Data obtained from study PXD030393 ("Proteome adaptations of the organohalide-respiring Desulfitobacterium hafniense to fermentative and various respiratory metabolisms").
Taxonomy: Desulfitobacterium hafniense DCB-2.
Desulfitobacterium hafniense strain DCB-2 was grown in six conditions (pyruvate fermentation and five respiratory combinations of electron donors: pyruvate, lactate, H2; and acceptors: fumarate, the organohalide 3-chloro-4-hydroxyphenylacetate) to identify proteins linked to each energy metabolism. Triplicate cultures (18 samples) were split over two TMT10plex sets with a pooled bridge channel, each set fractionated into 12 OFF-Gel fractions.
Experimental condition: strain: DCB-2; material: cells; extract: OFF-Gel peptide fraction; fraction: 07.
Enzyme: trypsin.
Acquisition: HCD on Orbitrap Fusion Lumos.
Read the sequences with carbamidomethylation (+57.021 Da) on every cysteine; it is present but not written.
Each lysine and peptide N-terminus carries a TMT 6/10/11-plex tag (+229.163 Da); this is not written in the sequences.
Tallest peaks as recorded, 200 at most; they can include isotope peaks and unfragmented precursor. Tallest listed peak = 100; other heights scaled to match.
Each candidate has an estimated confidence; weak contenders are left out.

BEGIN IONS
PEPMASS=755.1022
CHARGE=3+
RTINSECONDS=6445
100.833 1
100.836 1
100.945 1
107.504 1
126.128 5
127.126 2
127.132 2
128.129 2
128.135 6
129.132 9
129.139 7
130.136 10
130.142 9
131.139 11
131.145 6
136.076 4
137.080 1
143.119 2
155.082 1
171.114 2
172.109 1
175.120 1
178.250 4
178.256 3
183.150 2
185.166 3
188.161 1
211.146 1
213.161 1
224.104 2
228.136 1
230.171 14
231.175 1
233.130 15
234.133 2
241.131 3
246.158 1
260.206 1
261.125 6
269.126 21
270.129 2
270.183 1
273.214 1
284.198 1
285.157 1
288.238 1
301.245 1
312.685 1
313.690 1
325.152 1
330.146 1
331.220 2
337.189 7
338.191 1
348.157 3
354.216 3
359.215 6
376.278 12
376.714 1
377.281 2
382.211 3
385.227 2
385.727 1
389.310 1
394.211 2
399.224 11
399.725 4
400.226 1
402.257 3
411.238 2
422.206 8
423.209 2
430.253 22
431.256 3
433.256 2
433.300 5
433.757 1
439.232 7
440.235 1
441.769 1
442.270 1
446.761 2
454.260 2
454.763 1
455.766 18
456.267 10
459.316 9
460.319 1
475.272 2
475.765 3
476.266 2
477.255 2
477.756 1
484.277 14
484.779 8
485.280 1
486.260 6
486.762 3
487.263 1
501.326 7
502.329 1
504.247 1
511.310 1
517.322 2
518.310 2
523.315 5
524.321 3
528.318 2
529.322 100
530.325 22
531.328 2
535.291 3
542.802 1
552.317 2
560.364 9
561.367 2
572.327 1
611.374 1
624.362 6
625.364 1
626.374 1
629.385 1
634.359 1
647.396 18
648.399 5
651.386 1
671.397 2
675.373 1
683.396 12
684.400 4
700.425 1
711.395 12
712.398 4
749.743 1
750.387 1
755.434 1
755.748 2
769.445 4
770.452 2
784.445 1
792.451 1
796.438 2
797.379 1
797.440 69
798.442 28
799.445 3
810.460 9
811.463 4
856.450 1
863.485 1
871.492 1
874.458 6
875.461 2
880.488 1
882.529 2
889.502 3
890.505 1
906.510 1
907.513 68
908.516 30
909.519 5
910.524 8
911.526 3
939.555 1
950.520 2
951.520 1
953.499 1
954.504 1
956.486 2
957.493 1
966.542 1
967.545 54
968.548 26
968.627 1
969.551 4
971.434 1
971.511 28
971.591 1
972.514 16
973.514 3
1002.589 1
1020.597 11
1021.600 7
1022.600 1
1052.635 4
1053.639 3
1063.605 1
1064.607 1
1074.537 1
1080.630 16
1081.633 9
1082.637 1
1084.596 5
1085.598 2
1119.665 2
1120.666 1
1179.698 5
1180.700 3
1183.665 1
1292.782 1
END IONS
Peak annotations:
| m/z | ion |
|---|---|
| 126.128 | reporter |
| 127.126 | reporter |
| 127.132 | reporter |
| 128.129 | reporter |
| 128.135 | reporter |
| 129.132 | reporter |
| 129.139 | reporter |
| 130.136 | reporter |
| 130.142 | reporter |
| 131.139 | reporter |
| 131.145 | reporter |
| 136.076 | Y immonium |
| 137.080 | Y immonium iso1 |
| 143.119 | AV-CO internal |
| 155.082 | PG internal |
| 171.114 | AV internal |
| 183.150 | LP-CO internal |
| 185.166 | LV-CO internal |
| 211.146 | LP internal |
| 213.161 | LV internal |
| 228.136 | NL internal |
| 230.171 | intact tag |
| 231.175 | intact tag iso1 |
| 233.130 | PY-CO internal |
| 234.133 | PY-CO internal iso1 |
| 261.125 | PY internal |
| 269.126 | PGN internal |
| 270.129 | PGN internal iso1 |
| 270.183 | GLV internal |
| 284.198 | LGL internal |
| 285.157 | GNL internal |
| 312.685 | y3++ |
| 330.146 | PYS-H2O internal |
| 331.220 | a1 |
| 348.157 | PYS internal |
| 359.215 | b1 |
| 376.278 | y1 |
| 377.281 | y1 iso1 |
| 382.211 | PGNL internal |
| 402.257 | a2 |
| 430.253 | b2 |
| 431.256 | b2 iso1 |
| 439.232 | PGNLG internal |
| 440.235 | PGNLG internal iso1 |
| 454.260 | y6-CH4SO++ |
| 454.763 | y6-CH4SO++ iso1 |
| 459.316 | y2-CH4SO |
| 460.319 | y2-CH4SO iso1 |
| 477.255 | y6-H2O++ |
| 477.756 | y6-H2O++ iso1 |
| 486.260 | y6++ |
| 486.762 | y6++ iso1 |
| 487.263 | y6++ iso2 |
| 501.326 | a3 |
| 502.329 | a3 iso1 |
| 511.310 | b3-H2O |
| 523.315 | y2 |
| 524.321 | y2 iso1 |
| 529.322 | b3 |
| 530.325 | b3 iso1 |
| 531.328 | b3 iso2 |
| 542.802 | y7++ |
| 552.317 | PGNLGL internal |
| 560.364 | y3-CH4SO |
| 561.367 | y3-CH4SO iso1 |
| 624.362 | y3 |
| 625.364 | y3 iso1 |
| 647.396 | y4-CH4SO |
| 648.399 | y4-CH4SO iso1 |
| 683.396 | b5 |
| 684.400 | b5 iso1 |
| 711.395 | y4 |
| 712.398 | y4 iso1 |
| 769.445 | a6 |
| 770.452 | a6 iso1 |
| 797.440 | b6 |
| 798.442 | b6 iso1 |
| 799.445 | b6 iso2 |
| 810.460 | y13-H2O++ |
| 856.450 | y5-H2O |
| 874.458 | y5 |
| 875.461 | y5 iso1 |
| 882.529 | a7 |
| 907.513 | y6-CH4SO |
| 908.516 | y6-CH4SO iso1 |
| 909.519 | y6-CH4SO iso2 |
| 910.524 | b7 |
| 911.526 | b7 iso1 |
| 939.555 | a8 |
| 950.520 | b8-NH3 |
| 951.520 | b8-NH3 iso1 |
| 953.499 | y6-H2O |
| 954.504 | y6-H2O iso1 |
| 967.545 | b8 |
| 968.548 | b8 iso1 |
| 969.551 | b8 iso2 |
| 971.511 | y6 |
| 972.514 | y6 iso1 |
| 973.514 | y6 iso2 |
| 1020.597 | y7-CH4SO |
| 1021.600 | y7-CH4SO iso1 |
| 1022.600 | y7-CH4SO iso2 |
| 1052.635 | a9 |
| 1053.639 | a9 iso1 |
| 1063.605 | b9-NH3 |
| 1064.607 | b9-NH3 iso1 |
| 1080.630 | b9 |
| 1081.633 | b9 iso1 |
| 1082.637 | b9 iso2 |
| 1084.596 | y7 |
| 1085.598 | y7 iso1 |
| 1119.665 | y8-CH4SO |
| 1120.666 | y8-CH4SO iso1 |
| 1179.698 | b10 |
| 1180.700 | b10 iso1 |
| 1183.665 | y8 |
| 1292.782 | b11 |
Proposed peptide: EAVPGNLGLVLPYSTM[+15.9949]K, probability 0.99
Modifications: oxidation on M16
Monoisotopic mass: 2262.2699 Da
Share of listed intensity explained: 83%
Observed mass: 2262.285 Da
Residues the ladder does not order: P4-G5